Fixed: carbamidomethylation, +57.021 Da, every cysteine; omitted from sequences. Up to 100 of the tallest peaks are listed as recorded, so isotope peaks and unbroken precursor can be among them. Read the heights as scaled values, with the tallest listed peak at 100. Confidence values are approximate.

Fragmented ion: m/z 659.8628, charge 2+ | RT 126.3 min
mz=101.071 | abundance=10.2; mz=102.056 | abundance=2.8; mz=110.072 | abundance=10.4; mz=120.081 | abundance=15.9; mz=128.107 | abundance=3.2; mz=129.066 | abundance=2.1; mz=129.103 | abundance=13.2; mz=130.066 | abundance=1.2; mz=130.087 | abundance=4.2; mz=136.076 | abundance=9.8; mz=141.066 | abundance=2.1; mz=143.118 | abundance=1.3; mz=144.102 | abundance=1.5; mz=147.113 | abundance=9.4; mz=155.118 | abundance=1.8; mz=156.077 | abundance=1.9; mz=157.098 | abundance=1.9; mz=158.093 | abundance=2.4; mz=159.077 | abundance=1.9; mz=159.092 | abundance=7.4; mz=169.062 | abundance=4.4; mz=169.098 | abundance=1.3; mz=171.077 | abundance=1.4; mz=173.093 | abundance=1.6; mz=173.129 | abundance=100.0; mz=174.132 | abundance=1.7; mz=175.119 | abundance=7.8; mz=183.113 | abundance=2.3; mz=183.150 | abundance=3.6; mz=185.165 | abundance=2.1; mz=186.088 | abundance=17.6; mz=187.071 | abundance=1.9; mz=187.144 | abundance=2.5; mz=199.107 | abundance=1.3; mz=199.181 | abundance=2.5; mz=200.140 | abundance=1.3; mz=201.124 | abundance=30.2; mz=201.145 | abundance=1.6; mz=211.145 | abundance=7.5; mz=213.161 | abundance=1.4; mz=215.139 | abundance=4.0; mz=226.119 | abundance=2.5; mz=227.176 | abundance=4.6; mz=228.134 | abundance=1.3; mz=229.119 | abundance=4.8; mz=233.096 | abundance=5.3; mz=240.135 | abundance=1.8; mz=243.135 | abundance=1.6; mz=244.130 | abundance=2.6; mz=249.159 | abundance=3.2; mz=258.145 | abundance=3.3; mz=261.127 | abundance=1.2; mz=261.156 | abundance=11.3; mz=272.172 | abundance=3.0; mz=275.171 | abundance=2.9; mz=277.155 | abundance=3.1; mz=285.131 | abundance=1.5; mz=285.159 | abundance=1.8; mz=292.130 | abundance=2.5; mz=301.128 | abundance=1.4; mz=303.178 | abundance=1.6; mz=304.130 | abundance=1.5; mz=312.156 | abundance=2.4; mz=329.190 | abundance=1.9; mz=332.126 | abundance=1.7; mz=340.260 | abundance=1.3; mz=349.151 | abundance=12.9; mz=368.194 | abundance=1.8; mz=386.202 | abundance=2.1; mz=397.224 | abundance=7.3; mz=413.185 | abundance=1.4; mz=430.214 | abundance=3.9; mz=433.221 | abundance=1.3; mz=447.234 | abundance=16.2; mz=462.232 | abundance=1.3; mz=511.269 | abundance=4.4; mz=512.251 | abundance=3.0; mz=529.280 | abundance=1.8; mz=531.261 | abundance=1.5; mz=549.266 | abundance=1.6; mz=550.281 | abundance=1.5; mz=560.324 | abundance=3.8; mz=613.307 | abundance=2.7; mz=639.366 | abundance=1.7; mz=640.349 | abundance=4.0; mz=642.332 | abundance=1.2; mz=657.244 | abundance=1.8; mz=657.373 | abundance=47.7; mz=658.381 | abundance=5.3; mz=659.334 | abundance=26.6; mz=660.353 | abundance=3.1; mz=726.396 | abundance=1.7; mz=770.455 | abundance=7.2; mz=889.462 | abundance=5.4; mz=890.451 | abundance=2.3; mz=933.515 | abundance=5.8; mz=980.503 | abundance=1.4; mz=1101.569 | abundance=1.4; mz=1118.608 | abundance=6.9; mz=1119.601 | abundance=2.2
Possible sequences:
- TVGQYIPLWNK (firm)
Mods: none
Elemental formula: C63H95N15O16
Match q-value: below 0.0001
Protein's organism: Caenorhabditis elegans
Measured neutral mass: 1317.711 Da
Order taken from the database: T1-V2
Annotation: 147.113: y1; 261.156: y2; 447.234: y3; 560.324: y4; 657.373: y5; 329.190: y5 2+; 770.455: y6; 933.515: y7; 1118.608: y9; 201.124: b2; 258.145: b3; 386.202: b4; 549.266: b5; 129.103: y1-H2O; 130.087: y1-NH3; 244.130: y2-NH3; 430.214: y3-NH3; 640.349: y5-NH3; 1101.569: y9-NH3; 183.113: b2-H2O; 240.135: b3-H2O; 368.194: b4-H2O; 531.261: b5-H2O; 173.129: a2; 157.098: internal VG; 158.093: internal GQ-CO; 183.150: internal IP-CO; 186.088: internal GQ; 211.145: internal IP; 249.159: internal YI-CO; 277.155: internal YI; 292.130: internal QY; 301.128: internal WN; 349.151: internal GQY; 397.224: internal PLW; 462.232: internal GQYI; 511.269: internal PLWN; 101.071: Q immonium; 136.076: Y immonium; 159.092: W immonium; 174.132: a2 M+1; 658.381: y5 M+1

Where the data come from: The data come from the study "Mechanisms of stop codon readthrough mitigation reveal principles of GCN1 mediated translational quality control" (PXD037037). The study's record names Caenorhabditis elegans and Homo sapiens. Digestion: trypsin. These are HCD spectra acquired on Q Exactive HF.